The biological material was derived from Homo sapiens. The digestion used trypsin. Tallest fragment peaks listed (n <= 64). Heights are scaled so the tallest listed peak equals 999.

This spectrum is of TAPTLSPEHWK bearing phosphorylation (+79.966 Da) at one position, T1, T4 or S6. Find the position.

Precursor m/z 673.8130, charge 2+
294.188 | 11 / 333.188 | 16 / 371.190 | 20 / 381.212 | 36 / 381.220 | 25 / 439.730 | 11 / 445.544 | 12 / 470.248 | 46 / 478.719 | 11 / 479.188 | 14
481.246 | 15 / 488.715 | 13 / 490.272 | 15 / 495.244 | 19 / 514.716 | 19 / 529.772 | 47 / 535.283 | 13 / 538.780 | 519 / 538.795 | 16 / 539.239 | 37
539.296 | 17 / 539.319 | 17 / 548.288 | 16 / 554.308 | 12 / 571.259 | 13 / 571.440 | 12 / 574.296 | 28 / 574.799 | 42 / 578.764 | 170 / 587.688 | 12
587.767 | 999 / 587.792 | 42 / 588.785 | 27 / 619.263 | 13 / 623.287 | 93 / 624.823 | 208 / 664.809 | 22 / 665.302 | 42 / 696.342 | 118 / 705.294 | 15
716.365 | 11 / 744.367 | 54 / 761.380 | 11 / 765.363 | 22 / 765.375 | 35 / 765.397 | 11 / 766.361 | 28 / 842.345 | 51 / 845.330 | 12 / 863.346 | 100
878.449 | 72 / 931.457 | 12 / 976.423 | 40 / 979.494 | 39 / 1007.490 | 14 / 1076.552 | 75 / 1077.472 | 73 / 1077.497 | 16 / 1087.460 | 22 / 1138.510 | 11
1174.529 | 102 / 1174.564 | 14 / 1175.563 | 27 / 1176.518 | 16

The modified site is S6, giving TAPTLS(+79.97)PEHWK. The ion evidence from b4 at 371.190, y6 at 863.346 and y7 at 976.423 matches a modified S6 and not a modification on T4. Judged by y9 2+ at 587.767, y6 at 863.346 and y9 at 1174.529, the fit is to S6 and not to T1.

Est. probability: 0.99
Marked peaks: y2 at 333.19; y3 at 470.25; y5 at 696.34; y6 at 863.35; y7 at 976.42; y7 2+ at 488.72; y8 at 1077.47; y8 2+ at 539.24; y9 at 1174.53; y9 2+ at 587.77; y10 2+ at 623.29; b4 at 371.19; y6-H3PO4 at 765.36; y6-H2O at 845.33; y7-H3PO4 at 878.45; y7-H3PO4 2+ at 439.73; y8-H3PO4 at 979.49; y9-H3PO4 at 1076.55; y9-H3PO4 2+ at 538.78; y9-H2O 2+ at 578.76; y10-H3PO4 2+ at 574.30; parent-H3PO4 2+ at 624.82; internal PTLS(+79.97) at 479.19